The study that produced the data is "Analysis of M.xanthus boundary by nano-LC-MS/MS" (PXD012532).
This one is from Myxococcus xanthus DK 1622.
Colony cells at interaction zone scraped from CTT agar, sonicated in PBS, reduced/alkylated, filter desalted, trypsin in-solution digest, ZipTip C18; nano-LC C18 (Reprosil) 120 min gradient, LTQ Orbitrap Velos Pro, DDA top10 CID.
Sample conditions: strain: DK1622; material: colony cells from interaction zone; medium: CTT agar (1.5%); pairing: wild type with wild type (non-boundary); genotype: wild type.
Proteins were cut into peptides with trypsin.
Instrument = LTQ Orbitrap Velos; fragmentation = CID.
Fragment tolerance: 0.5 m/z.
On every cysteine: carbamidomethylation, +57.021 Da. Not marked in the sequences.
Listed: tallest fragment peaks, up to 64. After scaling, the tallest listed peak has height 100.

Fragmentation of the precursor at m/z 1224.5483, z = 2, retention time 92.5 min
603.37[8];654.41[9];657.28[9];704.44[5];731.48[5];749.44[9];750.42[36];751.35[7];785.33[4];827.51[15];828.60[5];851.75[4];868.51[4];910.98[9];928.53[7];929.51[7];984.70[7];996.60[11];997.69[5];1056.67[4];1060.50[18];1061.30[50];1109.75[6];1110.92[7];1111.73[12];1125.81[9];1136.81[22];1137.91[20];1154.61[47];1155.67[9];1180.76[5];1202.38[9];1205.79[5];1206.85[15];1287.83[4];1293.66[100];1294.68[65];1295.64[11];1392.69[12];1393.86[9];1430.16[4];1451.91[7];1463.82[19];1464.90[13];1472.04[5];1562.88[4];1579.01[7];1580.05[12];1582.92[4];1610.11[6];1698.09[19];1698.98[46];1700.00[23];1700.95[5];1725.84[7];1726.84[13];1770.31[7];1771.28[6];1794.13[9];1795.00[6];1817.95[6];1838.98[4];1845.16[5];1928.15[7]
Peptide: PETPPSLFDAVPAEMDFPSDER isolated at M+1
ID confidence: 90%
Competing matches: -
Chemical formula: C108H159N25O38S; Source protein: Isoleucine--tRNA ligase (ileS, Q1CZ22); Protein positions: 2-23; Measured neutral mass: 2447.082 Da (M+1 peak); Stretches of unproven order: P1-T3, P4-S6, F8-D9, P12-A13, P18-R22
Ions assigned: y5 (603.37) | b7-H2O (704.44) | y6 (750.42) | y6 isotope (751.35) | y16-H2O 2+ (910.98) | b9 (984.70) | y8 (996.60) | y8 isotope (997.69) | y19 2+ (1060.50) | y9 (1125.81) | b11-H2O (1136.81) | b11-H2O isotope (1137.91) | b11 (1154.61) | b11 isotope (1155.67) | y11 (1293.66) | y11 isotope (1294.68) | y12 (1392.69) | y12 isotope (1393.86) | b14 (1451.91) | y13 (1463.82) | y13 isotope (1464.90) | b15 (1582.92) | b16 (1698.09) | y15 (1725.84) | y16 (1838.98) | b17 (1845.16)